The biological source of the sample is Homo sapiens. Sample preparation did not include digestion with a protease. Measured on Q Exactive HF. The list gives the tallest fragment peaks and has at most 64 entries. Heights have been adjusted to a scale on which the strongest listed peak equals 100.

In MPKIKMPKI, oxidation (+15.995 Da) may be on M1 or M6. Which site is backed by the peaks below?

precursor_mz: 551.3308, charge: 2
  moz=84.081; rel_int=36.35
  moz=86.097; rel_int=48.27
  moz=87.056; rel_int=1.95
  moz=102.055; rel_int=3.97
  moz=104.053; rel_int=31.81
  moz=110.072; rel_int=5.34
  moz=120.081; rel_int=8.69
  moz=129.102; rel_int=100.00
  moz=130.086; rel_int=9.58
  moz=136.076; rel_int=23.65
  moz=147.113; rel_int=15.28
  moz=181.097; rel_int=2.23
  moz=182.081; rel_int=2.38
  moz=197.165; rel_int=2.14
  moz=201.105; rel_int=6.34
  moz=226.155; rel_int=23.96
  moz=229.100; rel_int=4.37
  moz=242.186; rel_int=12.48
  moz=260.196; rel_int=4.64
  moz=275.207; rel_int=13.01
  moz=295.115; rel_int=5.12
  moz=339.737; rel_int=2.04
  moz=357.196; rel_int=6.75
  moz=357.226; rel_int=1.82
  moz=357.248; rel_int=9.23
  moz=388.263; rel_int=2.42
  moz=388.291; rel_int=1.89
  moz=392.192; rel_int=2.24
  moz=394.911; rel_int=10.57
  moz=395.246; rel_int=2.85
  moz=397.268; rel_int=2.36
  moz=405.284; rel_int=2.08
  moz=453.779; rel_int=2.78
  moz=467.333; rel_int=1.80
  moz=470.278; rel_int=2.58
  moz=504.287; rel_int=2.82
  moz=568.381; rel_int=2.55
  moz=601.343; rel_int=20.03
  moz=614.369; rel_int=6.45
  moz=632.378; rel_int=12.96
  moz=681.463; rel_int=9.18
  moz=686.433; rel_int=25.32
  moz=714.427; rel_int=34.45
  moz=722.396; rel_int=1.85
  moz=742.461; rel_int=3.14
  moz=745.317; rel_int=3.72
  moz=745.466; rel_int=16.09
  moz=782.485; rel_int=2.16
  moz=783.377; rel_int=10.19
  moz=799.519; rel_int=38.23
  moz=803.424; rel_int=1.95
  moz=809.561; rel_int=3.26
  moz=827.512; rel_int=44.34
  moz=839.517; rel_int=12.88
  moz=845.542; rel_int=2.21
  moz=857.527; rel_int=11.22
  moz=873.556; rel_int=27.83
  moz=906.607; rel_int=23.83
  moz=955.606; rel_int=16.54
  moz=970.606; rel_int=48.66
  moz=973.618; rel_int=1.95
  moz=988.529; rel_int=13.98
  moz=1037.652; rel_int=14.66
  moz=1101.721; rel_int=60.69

Modified at M6: MPKIKM[+15.9949]PKI. When tested against y6 at 745.466, y7 at 873.556 and y8 at 970.606, the placement at M6 holds and the placement at M1 does not.

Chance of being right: 0.99
Peak labels: 970.606 [y8]; 86.097 [L/I immonium]; 84.081 [K-17 immonium]; 104.053 [M immonium]; 873.556 [y7]; 906.607 [y8-64]; 745.466 [y6]; 632.378 [y5]; 242.186 [y2-18]; 357.248 [y3]; 681.463 [y6-64]; 357.196 [b3]; 614.369 [int(PKIKM[+15.9949])]; 201.105 [a2]; 260.196 [y2]; 229.100 [b2]; 809.561 [y7-64]; 504.287 [y4]; 470.278 [b4]; 568.381 [y5-64]; 467.333 [int(PKIK)]